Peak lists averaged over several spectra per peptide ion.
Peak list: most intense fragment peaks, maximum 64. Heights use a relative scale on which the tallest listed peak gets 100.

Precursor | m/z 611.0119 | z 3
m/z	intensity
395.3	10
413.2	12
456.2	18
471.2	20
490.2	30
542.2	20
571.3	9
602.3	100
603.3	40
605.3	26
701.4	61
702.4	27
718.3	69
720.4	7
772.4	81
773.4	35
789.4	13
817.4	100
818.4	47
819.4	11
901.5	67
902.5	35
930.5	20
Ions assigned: y5 602.3, y6 +V 701.4, y7 +A 772.4, y8 +E 901.5, b4 490.2, b5 +D 605.3, b6 +L 718.3, b7 +V 817.4, b8 +I 930.5, y4-H2O 471.2, a7 789.4, y5 iso1 603.3, y6 iso1 702.4, y7 iso1 773.4, b7 iso1 818.4, y8 iso1 902.5
Plausible peptides:
  FKDVDLVIEAVIENVK (confidence 0.99)
Stretches of unproven order: F1-V4, I12-K16

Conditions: The sample originates from Zea mays. MS2 fragmentation method: HCD. Fragment tolerance: 0.5 m/z.